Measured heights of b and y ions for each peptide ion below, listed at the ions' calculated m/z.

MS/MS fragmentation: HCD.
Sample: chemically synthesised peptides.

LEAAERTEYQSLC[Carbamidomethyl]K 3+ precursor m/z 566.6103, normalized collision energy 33
147.11/25 "y1"
243.13/36 "b2"
307.14/28 "y2"
314.17/4 "b3"
420.23/4 "y3"
450.72/3 "b8^2"
464.22/2 "y7^2"
507.26/11 "y4"
592.79/6 "y9^2"
596.29/3 "b10^2"
635.32/5 "y5"
657.31/5 "y10^2"
692.83/16 "y11^2"
728.35/100 "y12^2"
792.87/38 "y13^2"
798.38/4 "y6"

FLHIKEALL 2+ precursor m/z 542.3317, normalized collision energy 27
132.10/19 "y1"
245.19/10 "y2"
261.16/8 "b2"
384.72/2 "b6^2"
398.22/30 "b3"
412.26/100 "y7^2"
420.24/8 "b7^2"
468.80/12 "y8^2"
476.78/60 "b8^2"
511.30/11 "b4"
573.36/12 "y5"
639.40/3 "b5"
686.44/21 "y6"
768.44/5 "b6"
823.50/31 "y7"
839.48/22 "b7"
952.56/20 "b8"

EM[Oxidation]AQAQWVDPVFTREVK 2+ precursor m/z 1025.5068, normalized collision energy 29
147.11/2 "y1"
246.18/2 "y2"
277.09/5 "b2"
348.12/3 "b3"
476.18/6 "b4"
531.32/3 "y4"
547.22/5 "b5"
632.37/5 "y5"
675.28/6 "b6"
688.37/1 "y11^2"
752.40/1 "y12^2"
779.44/9 "y6"
787.92/3 "y13^2"
851.95/4 "y14^2"
861.36/5 "b7"
887.47/10 "y15^2"
952.45/2 "b16^2"
960.42/5 "b8"
960.99/2 "y16^2"
975.56/100 "y8"
1075.45/7 "b9"
1090.59/25 "y9"
1189.66/17 "y10"
1375.74/25 "y11"
1503.80/10 "y12"
1574.83/12 "y13"
1773.93/2 "y15"